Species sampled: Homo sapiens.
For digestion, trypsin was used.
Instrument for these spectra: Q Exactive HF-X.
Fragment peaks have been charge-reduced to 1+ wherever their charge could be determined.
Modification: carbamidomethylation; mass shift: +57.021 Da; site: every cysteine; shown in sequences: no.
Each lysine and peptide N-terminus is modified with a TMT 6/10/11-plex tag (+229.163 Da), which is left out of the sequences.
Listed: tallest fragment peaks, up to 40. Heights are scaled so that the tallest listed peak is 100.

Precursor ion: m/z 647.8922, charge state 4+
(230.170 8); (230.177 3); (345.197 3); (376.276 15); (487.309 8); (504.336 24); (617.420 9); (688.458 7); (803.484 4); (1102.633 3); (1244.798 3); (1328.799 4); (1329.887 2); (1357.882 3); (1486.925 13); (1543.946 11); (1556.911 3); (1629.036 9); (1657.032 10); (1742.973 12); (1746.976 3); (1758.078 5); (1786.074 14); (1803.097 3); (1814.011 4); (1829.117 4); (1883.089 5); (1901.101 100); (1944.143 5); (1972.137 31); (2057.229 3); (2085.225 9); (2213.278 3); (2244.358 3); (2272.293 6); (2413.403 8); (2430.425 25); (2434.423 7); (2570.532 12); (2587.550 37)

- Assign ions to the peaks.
  y1 +K 376.276, y2 +Q 504.336, y3 +L 617.420, y4 +A 688.458, y5 +D 803.484, y8 +GLE 1102.633, y14 2244.358, b1 +D 345.197, b5 1244.798, b6 +L 1357.882, b7 +E 1486.925, b8 +G 1543.946, b9 +L 1657.032, b10 +E 1786.074, b11 +D 1901.101, b12 +A 1972.137, b13 +L 2085.225, b14 +Q 2213.278, y2-NH3 487.309, b11-H2O 1883.089, a6 1329.887, a9 1629.036, a10 1758.078, a12 1944.143, a13 2057.229, tag ion 230.170

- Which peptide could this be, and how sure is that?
  DAKNKLEGLEDALQK [firm]

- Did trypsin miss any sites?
  Count: 2. Location: after K3 and K5.

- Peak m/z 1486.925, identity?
  You are looking at b7 at m/z 1486.925, which corresponds to the first 7 residues (DAKNKLE), charge 1+.